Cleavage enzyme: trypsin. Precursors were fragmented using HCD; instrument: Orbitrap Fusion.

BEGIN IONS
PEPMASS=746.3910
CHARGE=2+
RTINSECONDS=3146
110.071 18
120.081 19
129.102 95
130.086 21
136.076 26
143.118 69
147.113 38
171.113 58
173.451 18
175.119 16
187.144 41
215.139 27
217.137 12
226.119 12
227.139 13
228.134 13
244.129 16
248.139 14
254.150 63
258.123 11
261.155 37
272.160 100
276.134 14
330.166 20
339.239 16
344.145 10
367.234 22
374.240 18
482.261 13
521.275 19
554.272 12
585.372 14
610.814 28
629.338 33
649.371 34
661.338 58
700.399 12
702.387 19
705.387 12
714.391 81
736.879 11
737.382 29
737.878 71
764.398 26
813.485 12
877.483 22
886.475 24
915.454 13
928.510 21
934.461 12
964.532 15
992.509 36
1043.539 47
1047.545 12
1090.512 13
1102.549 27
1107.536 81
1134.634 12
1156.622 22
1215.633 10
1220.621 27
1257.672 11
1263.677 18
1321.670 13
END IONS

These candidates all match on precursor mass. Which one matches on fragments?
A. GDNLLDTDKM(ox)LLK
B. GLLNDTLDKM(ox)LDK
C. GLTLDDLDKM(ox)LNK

C fits best.

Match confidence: almost certain, 99%
Identified fragments: 272.160 = b3, 129.102 = y1-18, 714.391 = parent-64^2, 1107.536 = y9, 737.878 = parent-17^2, 143.118 = a2, 254.150 = b3-18, 171.113 = b2, 661.338 = y11^2, 1043.539 = y9-64, 187.144 = LT-28 internal, 147.113 = y1, 261.155 = y2, 992.509 = y8, 649.371 = y5, 629.338 = y11-64^2, 737.382 = parent-18^2, 610.814 = y10^2, 1220.621 = y10, 215.139 = LT internal, 764.398 = y6, 1156.622 = y10-64, 367.234 = b4-18, 877.483 = y7, 928.510 = y8-64, 130.086 = y1-17, 330.166 = TLD internal, 521.275 = y4, 374.240 = y3, 244.129 = y2-17, 585.372 = y5-64, 1321.670 = y11, 1090.512 = y9-17, 228.134 = LN internal, 482.261 = b5-18, 554.272 = y9^2, 813.485 = y7-64, 700.399 = y6-64, 1257.672 = y11-64, 344.145 = LDD internal